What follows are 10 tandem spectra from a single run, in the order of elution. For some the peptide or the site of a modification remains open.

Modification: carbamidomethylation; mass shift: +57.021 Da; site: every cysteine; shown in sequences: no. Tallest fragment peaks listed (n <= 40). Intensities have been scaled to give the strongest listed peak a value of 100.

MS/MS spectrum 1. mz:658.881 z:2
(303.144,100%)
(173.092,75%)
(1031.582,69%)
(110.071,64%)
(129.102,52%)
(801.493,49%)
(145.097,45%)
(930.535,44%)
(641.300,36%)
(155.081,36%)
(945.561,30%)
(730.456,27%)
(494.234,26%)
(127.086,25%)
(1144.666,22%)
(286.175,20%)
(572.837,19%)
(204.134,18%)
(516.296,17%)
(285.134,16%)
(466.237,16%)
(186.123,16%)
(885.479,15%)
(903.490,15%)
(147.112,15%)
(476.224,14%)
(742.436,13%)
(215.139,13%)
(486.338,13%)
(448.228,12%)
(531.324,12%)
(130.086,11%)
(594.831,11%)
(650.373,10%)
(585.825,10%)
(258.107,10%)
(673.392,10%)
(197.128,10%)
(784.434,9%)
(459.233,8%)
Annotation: 147.112 y1 +K; 531.324 y4 +RID; 730.456 y6 +AK; 801.493 y7 +A; 930.535 y8 +E; 1031.582 y9 +T; 516.296 y9++; 1144.666 y10 +L; 572.837 y10++; 173.092 b2 +TA; 286.175 b3 +L; 585.825 b11++; 129.102 y1-H2O; 130.086 y1-NH3; 155.081 b2-H2O; 145.097 a2; 197.128 int. LT-H2O; 215.139 int. LT
Peptide: TALTEAAKRIDK
ID confidence: 99%

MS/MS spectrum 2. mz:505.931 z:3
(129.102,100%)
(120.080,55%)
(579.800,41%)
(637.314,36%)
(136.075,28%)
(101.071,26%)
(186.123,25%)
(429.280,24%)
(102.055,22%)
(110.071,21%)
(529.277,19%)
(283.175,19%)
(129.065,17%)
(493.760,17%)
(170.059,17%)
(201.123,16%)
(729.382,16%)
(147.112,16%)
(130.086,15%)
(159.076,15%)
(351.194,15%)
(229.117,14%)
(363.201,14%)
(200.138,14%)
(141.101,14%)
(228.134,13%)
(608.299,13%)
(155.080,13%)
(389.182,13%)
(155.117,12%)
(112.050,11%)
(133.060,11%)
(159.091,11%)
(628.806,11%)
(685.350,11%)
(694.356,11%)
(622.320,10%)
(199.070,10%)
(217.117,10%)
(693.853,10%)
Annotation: 351.194 y6++; 493.760 y9++ +GVE; 529.277 y10++ +A; 579.800 y11++ +T; 637.314 y12++ +D; 693.853 y13++ +L; 729.382 y14++ +A; 129.065 b2 +GA; 685.350 b8; 628.806 y12-NH3++; 101.071 a2; 228.134 int. AGV; 102.055 imm. E; 694.356 y13++ isotope
Peptide: GALDTAGVENRAQGR isolated at M+1
ID confidence: 90%

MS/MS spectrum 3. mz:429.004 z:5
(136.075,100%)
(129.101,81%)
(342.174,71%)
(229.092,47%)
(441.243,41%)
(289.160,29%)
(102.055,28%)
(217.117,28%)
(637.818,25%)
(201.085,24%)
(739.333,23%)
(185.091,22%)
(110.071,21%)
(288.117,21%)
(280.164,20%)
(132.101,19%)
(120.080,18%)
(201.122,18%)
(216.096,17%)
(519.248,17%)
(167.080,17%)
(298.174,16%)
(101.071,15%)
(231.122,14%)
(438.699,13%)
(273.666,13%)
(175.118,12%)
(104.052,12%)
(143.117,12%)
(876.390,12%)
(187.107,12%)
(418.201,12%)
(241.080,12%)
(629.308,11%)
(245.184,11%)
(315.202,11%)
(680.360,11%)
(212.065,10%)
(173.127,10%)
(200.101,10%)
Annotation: 175.118 y1 +R; 289.160 y2 +N; 418.201 y3 +E; 519.248 y4 +T; 739.333 y6 +GY; 876.390 y7 +H; 438.699 y7++; 102.055 imm. E; 104.052 imm. M; 110.071 imm. H; 136.075 imm. Y
Peptide: LKDVYEEMEKHGYTENR
ID confidence: 90%

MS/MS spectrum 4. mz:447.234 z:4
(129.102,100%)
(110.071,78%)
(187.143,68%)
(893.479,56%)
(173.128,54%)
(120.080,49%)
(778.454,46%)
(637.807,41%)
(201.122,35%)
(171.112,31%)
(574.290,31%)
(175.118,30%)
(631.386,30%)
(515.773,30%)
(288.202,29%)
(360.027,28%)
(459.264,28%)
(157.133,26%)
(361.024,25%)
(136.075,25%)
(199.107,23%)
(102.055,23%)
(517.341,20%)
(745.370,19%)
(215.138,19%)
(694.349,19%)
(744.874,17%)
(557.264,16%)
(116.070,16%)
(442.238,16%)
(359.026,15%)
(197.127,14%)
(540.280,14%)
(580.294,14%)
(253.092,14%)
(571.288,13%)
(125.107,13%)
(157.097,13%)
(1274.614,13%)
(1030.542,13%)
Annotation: 175.118 y1 +R; 288.202 y2 +L; 517.341 y4 +TK; 631.386 y5 +N; 778.454 y6 +F; 893.479 y7 +D; 1030.542 y8 +H; 515.773 y8++; 580.294 y9++ +E; 1274.614 y10 +D; 637.807 y10++; 694.349 y11++ +I; 744.874 y12++ +T; 201.122 b2 +LS; 571.288 y9-H2O++; 173.128 a2; 171.112 int. PT-CO; 187.143 int. TI-CO; 197.127 int. TI-H2O; 199.107 int. PT; 215.138 int. TI; 253.092 int. HD; 102.055 imm. E; 110.071 imm. H; 120.080 imm. F; 745.370 y12++ isotope
Peptide: LSPTIDEHDFNTKLR
ID confidence: 99%

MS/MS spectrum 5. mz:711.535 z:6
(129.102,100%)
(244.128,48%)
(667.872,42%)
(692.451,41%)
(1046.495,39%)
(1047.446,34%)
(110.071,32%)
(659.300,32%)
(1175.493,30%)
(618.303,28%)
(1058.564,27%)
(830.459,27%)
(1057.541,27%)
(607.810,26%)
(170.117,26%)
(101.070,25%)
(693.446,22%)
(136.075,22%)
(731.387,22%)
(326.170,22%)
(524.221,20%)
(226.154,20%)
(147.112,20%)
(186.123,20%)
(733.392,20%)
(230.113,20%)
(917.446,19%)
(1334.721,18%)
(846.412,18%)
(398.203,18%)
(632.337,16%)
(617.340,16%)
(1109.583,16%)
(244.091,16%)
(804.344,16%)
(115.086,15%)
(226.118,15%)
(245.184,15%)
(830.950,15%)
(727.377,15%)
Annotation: 147.112 y1 +K; 617.340 y5; 731.387 y6 +N; 846.412 b8; 917.446 b9 +A; 1046.495 b10 +E; 129.102 y1-H2O; 244.128 y4-NH3++; 1058.564 y19-H2O++; 136.075 imm. Y
Peptide: KSDSVESLAELLLDSLEEGDYEEALDILGSIKANIEDLK
ID confidence: 60%
Lower-ranked matches: something else, 40%

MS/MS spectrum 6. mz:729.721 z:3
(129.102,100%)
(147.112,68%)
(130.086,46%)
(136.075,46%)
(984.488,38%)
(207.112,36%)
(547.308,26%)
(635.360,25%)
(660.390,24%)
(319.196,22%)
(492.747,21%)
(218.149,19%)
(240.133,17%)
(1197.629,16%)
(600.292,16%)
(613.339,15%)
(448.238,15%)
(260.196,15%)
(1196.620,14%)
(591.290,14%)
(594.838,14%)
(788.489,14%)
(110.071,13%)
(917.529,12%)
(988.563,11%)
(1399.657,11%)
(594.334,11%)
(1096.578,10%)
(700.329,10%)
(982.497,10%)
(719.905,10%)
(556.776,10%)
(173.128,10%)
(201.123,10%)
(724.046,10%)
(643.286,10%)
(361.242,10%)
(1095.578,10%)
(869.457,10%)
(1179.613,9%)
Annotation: 147.112 y1 +K; 218.149 y2 +A; 319.196 y3 +T; 448.238 y4 +E; 547.308 y5 +V; 660.390 y6 +I; 788.489 y7 +K; 917.529 y8 +E; 988.563 y9 +A; 613.339 y16+++; 643.286 b5; 869.457 b7 +IL; 984.488 b8 +D; 492.747 b8++; 556.776 b9++ +Q; 600.292 b10++ +S; 1399.657 b12 +AE; 700.329 b12++; 129.102 y1-H2O; 130.086 y1-NH3; 201.123 y2-NH3; 591.290 b10-H2O++; 207.112 a2; 724.046 precursor-NH3+++; 110.071 imm. H; 136.075 imm. Y
Peptide: AYDHRILDQSAEKIVETAK
ID confidence: 99%

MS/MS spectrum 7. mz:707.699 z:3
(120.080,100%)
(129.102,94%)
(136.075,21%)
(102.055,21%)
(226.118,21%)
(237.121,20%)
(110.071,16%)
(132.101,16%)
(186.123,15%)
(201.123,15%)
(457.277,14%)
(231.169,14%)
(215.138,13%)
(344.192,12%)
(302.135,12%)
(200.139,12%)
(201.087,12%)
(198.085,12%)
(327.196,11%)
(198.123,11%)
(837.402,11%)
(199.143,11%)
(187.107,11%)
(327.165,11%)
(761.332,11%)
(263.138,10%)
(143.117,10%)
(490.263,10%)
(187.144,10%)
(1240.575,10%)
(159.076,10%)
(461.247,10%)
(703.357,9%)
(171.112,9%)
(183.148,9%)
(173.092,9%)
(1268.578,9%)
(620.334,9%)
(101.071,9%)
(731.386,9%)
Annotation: 132.101 y1 +I; 231.169 y2 +V; 461.247 b4; 837.402 b18-NH3++; 302.135 int. TAE; 102.055 imm. E; 120.080 imm. F
Peptide: ANKFSASAKEAVEAAGGTAEVI
ID confidence: 60%
Lower-ranked matches: something else, 40%

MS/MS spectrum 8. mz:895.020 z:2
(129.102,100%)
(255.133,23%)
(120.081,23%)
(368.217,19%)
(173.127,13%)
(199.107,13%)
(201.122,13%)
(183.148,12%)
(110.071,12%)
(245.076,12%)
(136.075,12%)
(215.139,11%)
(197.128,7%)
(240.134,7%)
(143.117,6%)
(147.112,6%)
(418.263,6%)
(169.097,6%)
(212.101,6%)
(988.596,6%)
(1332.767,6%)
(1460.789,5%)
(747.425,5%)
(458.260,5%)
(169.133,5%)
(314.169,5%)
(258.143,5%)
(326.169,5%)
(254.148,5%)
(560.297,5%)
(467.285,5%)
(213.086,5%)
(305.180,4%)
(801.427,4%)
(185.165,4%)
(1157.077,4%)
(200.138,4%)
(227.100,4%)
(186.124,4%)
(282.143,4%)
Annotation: 147.112 y1 +K; 305.180 y3 +SA; 418.263 y4 +L; 747.425 y7 +TVE; 988.596 y9 +KL; 201.122 b2 +SL; 458.260 b4 +KE; 801.427 b7 +TLE; 129.102 y1-H2O; 200.138 y2-H2O; 173.127 a2
Peptide: SLKETLEKLTVELSAK
ID confidence: 90%

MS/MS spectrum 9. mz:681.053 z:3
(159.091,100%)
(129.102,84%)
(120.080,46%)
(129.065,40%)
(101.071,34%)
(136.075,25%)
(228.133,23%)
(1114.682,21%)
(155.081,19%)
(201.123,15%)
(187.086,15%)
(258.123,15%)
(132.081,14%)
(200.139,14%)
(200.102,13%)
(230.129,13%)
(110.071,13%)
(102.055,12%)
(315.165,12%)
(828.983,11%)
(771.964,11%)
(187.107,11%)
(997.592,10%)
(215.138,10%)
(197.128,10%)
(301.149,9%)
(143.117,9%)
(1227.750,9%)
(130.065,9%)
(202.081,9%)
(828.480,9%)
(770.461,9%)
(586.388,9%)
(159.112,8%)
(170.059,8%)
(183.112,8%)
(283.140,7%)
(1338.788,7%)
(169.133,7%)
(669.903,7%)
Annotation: 586.388 y5; 1114.682 y10; 1227.750 y11 +I; 828.480 y15++; 129.065 b2 +GA; 200.102 b3 +A; 1338.788 y12-NH3; 669.903 y12-NH3++; 101.071 a2; 283.140 int. NSV-H2O; 301.149 int. NSV; 315.165 int. SVQ; 102.055 imm. E; 159.091 imm. W; 828.983 y15++ isotope
Peptide: GAAWNSVQIAESLKKLNLV
ID confidence: 90%

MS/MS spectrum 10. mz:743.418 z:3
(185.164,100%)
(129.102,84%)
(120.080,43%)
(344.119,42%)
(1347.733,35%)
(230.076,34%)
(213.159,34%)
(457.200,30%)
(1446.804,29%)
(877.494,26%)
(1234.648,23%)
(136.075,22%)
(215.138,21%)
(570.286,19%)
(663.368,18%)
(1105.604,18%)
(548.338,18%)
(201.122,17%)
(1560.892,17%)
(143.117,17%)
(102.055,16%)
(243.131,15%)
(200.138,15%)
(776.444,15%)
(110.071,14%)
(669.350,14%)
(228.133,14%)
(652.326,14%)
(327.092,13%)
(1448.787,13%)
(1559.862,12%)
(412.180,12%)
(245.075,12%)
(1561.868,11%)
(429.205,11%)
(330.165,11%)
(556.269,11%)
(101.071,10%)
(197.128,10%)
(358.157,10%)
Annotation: 548.338 y5; 663.368 y6 +D; 776.444 y7 +L; 877.494 y8 +T; 1105.604 y10 +DL; 1234.648 y11 +E; 1347.733 y12 +L; 1446.804 y13 +V; 1559.862 y14 +I; 213.159 b2 +VI; 556.269 b5 +DNN; 669.350 b6 +I; 129.102 y1-H2O; 652.326 b6-NH3; 185.164 a2; 197.128 int. LT-H2O; 200.138 int. AK; 215.138 int. LT; 228.133 int. NI; 230.076 int. DN; 243.131 int. LE; 245.075 int. ED; 330.165 int. DLT; 344.119 int. DNN; 358.157 int. LED; 457.200 int. IDNN; 102.055 imm. E
Peptide: VIDNNIIVLEDLTLDTAKTK
ID confidence: 99%

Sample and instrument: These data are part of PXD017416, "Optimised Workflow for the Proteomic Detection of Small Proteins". The biological source of the sample is Bacillus subtilis subsp. subtilis str. 168. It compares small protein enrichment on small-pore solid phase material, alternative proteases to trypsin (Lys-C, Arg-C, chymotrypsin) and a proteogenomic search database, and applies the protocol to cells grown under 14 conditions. Sample conditions: strain: 168 trp+; material: cells (intracellular proteins); extract: Lys-C digest; method: Q Exactive, HCD. Proteins were subjected to digestion with trypsin. Note that fragmentation was by HCD.